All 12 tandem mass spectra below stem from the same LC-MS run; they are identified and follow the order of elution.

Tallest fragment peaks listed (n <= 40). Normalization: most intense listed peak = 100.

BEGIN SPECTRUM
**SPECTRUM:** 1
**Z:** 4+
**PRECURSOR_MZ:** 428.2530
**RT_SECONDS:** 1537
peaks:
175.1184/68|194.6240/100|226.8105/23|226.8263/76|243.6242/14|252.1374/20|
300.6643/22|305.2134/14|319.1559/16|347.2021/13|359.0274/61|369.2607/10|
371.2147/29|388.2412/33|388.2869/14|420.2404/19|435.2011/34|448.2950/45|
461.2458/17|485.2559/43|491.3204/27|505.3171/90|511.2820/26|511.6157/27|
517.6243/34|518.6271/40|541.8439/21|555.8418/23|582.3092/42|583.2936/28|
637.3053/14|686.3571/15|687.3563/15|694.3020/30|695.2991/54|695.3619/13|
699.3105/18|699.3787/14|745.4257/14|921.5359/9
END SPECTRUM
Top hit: (tmtpro)-K(tmtpro)TGNTPDGRR (confidence 99%)
Labelled peaks: 175.1184 [y1] | 388.2412 [y3] | 194.6240 [y3^2] | 252.1374 [y4^2] | 300.6643 [y5^2] | 369.2607 [b1^2] | 448.2950 [b3^2] | 505.3171 [b4^2] | 555.8418 [b5^2] | 371.2147 [y3-NH3] | 485.2559 [y4-H2O] | 243.6242 [y4-NH3^2] | 582.3092 [y5-H2O] | 583.2936 [y5-NH3] | 305.2134 [intact tag]

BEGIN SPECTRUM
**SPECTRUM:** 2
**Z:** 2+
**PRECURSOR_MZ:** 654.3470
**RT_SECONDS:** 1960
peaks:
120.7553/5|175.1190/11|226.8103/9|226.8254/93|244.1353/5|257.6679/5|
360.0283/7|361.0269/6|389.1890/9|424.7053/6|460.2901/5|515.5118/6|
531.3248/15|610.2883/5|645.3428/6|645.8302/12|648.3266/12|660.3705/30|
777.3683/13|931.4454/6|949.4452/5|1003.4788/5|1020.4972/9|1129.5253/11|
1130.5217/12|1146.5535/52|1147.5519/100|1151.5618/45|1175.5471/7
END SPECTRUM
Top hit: (tmtpro)-NNDEATAIR (confidence 99%)
Labelled peaks: 175.1190 [y1] | 460.2901 [y4] | 531.3248 [y5] | 660.3705 [y6] | 648.3266 [b3] | 777.3683 [b4] | 949.4452 [b6] | 1020.4972 [b7] | 931.4454 [b6-H2O] | 1003.4788 [b7-NH3] | 645.3428 [precursor-H2O^2] | 645.8302 [precursor-NH3^2]

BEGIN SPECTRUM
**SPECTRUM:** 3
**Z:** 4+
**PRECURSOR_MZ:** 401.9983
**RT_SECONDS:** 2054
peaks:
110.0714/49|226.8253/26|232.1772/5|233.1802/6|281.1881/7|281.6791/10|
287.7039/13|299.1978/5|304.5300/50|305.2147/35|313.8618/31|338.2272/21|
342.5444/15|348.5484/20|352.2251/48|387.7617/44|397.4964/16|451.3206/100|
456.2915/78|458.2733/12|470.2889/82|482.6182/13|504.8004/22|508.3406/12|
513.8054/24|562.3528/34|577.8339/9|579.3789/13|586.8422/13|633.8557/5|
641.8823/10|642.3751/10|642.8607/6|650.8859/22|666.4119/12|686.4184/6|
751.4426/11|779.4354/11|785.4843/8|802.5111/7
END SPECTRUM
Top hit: (tmtpro)-LREVHSQK(tmtpro) (confidence 99%)
Labelled peaks: 451.3206 [y1] | 579.3789 [y2] | 666.4119 [y3] | 287.7039 [b2^2] | 352.2251 [b3^2] | 802.5111 [b4] | 470.2889 [b5^2] | 313.8618 [b5^3] | 513.8054 [b6^2] | 577.8339 [b7^2] | 562.3528 [y2-NH3] | 281.6791 [y2-NH3^2] | 686.4184 [b3-NH3] | 785.4843 [b4-NH3] | 504.8004 [b6-H2O^2] | 397.4964 [precursor-H2O^4] | 110.0714 [imm H] | 305.2147 [intact tag]

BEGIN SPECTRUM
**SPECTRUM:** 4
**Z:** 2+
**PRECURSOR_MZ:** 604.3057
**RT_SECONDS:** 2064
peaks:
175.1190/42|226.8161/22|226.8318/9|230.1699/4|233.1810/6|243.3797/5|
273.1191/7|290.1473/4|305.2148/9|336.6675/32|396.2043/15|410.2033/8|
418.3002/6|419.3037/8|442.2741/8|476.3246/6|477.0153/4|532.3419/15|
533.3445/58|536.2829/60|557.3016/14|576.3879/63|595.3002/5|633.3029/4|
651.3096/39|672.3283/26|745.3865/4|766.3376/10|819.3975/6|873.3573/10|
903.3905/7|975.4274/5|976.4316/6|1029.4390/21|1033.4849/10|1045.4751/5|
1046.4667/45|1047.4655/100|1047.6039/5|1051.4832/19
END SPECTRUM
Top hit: (tmtpro)-HDDFVDR (confidence 99%)
Labelled peaks: 175.1190 [y1] | 290.1473 [y2] | 536.2829 [y4] | 651.3096 [y5] | 766.3376 [y6] | 442.2741 [b1] | 557.3016 [b2] | 672.3283 [b3] | 819.3975 [b4] | 410.2033 [b4^2] | 1033.4849 [b6] | 273.1191 [y2-NH3] | 633.3029 [y5-H2O] | 595.3002 [precursor-H2O^2] | 305.2148 [intact tag]

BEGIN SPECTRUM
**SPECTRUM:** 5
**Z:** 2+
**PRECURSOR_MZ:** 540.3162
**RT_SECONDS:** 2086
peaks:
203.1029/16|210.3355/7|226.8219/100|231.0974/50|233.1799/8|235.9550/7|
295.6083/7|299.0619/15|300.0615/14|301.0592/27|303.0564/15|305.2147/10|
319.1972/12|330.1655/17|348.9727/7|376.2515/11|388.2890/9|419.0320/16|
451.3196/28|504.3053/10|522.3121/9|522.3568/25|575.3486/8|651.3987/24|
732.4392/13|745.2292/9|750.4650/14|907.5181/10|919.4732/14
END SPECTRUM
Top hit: (ac)-SLSVEAK(tmtpro) (confidence 99%)
Labelled peaks: 451.3196 [y1] | 522.3568 [y2] | 651.3987 [y3] | 750.4650 [y4] | 330.1655 [b3] | 305.2147 [intact tag]

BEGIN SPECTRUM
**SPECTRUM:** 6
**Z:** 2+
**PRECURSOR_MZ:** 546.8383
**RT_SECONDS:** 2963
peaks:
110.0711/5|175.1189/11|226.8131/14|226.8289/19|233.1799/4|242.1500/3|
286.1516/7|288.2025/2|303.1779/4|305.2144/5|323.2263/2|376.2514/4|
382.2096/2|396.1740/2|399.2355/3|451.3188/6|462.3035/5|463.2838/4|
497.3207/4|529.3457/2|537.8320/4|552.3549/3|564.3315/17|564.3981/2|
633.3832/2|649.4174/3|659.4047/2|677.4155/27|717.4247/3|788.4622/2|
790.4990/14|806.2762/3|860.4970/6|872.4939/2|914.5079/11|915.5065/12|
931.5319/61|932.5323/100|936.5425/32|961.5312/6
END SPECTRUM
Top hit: (tmtpro)-ASTLLQR (confidence 99%)
Labelled peaks: 175.1189 [y1] | 303.1779 [y2] | 529.3457 [y4] | 717.4247 [y6] | 376.2514 [b1] | 463.2838 [b2] | 564.3315 [b3] | 677.4155 [b4] | 790.4990 [b5] | 286.1516 [y2-NH3] | 399.2355 [y3-NH3] | 659.4047 [b4-H2O] | 649.4174 [a4] | 537.8320 [precursor-H2O^2] | 305.2144 [intact tag]

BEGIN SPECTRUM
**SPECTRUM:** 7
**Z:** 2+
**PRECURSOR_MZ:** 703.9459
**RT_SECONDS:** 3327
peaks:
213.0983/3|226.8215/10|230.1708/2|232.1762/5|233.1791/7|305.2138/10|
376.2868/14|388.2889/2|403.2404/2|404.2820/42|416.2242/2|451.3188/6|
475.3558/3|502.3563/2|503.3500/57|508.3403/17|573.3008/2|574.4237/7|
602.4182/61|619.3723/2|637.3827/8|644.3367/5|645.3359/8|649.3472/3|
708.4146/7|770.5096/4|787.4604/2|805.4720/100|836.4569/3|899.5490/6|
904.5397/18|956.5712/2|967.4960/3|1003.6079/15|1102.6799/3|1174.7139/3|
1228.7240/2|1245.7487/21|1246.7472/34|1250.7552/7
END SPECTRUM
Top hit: (tmtpro)-VVVPAEGK(tmtpro) (confidence 99%)
Labelled peaks: 451.3188 [y1] | 508.3403 [y2] | 637.3827 [y3] | 708.4146 [y4] | 805.4720 [y5] | 403.2404 [y5^2] | 904.5397 [y6] | 1003.6079 [y7] | 404.2820 [b1] | 503.3500 [b2] | 602.4182 [b3] | 770.5096 [b5] | 899.5490 [b6] | 956.5712 [b7] | 619.3723 [y3-H2O] | 787.4604 [y5-H2O] | 376.2868 [a1] | 475.3558 [a2] | 574.4237 [a3] | 305.2138 [intact tag]

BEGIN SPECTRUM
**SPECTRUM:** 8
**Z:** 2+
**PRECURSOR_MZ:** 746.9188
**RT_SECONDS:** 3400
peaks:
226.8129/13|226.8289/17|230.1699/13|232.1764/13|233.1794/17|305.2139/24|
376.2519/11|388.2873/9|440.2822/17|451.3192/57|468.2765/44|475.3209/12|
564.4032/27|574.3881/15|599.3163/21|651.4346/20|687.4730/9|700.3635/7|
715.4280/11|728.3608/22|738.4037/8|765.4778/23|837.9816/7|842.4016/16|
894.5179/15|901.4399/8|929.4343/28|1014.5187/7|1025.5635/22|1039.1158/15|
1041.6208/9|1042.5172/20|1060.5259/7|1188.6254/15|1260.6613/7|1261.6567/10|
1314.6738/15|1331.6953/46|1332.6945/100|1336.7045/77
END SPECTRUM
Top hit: (tmtpro)-YMENSLK(tmtpro) (confidence 99%)
Labelled peaks: 451.3192 [y1] | 564.4032 [y2] | 651.4346 [y3] | 765.4778 [y4] | 894.5179 [y5] | 1025.5635 [y6] | 468.2765 [b1] | 599.3163 [b2] | 728.3608 [b3] | 842.4016 [b4] | 929.4343 [b5] | 1042.5172 [b6] | 440.2822 [a1] | 700.3635 [a3] | 901.4399 [a5] | 1014.5187 [a6] | 738.4037 [precursor-NH3^2] | 305.2139 [intact tag]

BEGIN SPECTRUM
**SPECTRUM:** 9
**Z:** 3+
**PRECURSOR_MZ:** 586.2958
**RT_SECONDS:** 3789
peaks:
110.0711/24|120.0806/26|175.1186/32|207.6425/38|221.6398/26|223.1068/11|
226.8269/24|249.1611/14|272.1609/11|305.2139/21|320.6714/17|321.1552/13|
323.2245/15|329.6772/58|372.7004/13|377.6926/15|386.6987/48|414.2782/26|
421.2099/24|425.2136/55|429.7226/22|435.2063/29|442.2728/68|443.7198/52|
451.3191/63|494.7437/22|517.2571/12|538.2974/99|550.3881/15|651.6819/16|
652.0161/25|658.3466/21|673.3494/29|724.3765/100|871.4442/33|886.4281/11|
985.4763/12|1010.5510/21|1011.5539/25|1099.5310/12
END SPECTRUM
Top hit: (tmtpro)-HTDNNFWLSYR (confidence 99%)
Labelled peaks: 175.1186 [y1] | 425.2136 [y3] | 538.2974 [y4] | 724.3765 [y5] | 871.4442 [y6] | 1099.5310 [y8] | 442.2728 [b1] | 221.6398 [b1^2] | 272.1609 [b2^2] | 658.3466 [b3] | 329.6772 [b3^2] | 386.6987 [b4^2] | 886.4281 [b5] | 443.7198 [b5^2] | 517.2571 [b6^2] | 321.1552 [y2-NH3] | 320.6714 [b3-H2O^2] | 377.6926 [b4-H2O^2] | 435.2063 [b5-NH3^2] | 414.2782 [a1] | 110.0711 [imm H] | 120.0806 [imm F] | 305.2139 [intact tag]

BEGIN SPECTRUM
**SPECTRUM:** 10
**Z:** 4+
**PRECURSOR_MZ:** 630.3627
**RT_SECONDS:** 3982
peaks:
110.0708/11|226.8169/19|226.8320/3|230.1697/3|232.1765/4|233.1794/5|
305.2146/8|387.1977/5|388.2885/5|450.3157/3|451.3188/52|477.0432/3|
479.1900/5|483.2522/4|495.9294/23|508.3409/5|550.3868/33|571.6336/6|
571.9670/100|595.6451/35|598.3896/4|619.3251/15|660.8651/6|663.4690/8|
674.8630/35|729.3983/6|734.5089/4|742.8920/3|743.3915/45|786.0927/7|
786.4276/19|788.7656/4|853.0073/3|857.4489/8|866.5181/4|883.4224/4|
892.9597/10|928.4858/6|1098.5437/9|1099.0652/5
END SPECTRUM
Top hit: (tmtpro)-MLTQGERVEHIDAALVK(tmtpro) (confidence 90%)
Labelled peaks: 451.3188 [y1] | 550.3868 [y2] | 663.4690 [y3] | 734.5089 [y4] | 674.8630 [b9^2] | 743.3915 [b10^2] | 495.9294 [b10^3] | 857.4489 [b12^2] | 571.9670 [b12^3] | 892.9597 [b13^2] | 595.6451 [b13^3] | 928.4858 [b14^2] | 619.3251 [b14^3] | 110.0708 [imm H] | 305.2146 [intact tag]

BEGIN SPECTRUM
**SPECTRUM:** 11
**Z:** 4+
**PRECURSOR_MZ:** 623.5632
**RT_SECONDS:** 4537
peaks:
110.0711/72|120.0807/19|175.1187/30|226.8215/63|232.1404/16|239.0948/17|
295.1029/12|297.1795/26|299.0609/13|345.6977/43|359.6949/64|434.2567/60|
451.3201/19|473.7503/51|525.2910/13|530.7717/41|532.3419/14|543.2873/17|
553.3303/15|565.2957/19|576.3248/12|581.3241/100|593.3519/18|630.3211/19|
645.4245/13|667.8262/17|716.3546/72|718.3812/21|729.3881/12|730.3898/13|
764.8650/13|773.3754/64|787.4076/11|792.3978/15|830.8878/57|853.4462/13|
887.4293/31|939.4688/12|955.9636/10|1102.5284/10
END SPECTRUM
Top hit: (tmtpro)-EFHLDNPSQYFTDYVRR (confidence 99%)
Labelled peaks: 175.1187 [y1] | 593.3519 [y4] | 297.1795 [y4^2] | 667.8262 [y10^2] | 716.3546 [y11^2] | 773.3754 [y12^2] | 830.8878 [y13^2] | 887.4293 [y14^2] | 955.9636 [y15^2] | 434.2567 [b1] | 581.3241 [b2] | 718.3812 [b3] | 359.6949 [b3^2] | 473.7503 [b5^2] | 530.7717 [b6^2] | 576.3248 [y4-NH3] | 792.3978 [y6-NH3] | 939.4688 [y7-NH3] | 1102.5284 [y8-NH3] | 764.8650 [y12-NH3^2] | 553.3303 [a2] | 110.0711 [imm H] | 120.0807 [imm F]

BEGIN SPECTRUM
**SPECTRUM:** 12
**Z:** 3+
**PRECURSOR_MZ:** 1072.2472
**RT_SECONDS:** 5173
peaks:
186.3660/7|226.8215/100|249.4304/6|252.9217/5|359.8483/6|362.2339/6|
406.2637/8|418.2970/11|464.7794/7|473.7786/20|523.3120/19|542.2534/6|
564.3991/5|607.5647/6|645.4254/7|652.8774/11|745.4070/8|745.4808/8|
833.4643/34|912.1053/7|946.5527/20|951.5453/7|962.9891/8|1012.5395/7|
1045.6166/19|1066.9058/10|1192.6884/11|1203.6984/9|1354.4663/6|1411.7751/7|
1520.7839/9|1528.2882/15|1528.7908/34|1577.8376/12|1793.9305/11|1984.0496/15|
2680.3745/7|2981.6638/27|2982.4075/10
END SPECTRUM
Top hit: (tmtpro)-TLNAEIVFVMSQGTDTPEQLK(tmtpro)ER (confidence 90%)
Labelled peaks: 1203.6984 [y7] | 652.8774 [y8^2] | 1577.8376 [y11] | 406.2637 [b1] | 833.4643 [b5] | 946.5527 [b6] | 1045.6166 [b7] | 1192.6884 [b8]

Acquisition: enzyme=trypsin. The experiment used Orbitrap Fusion Lumos as its mass spectrometer.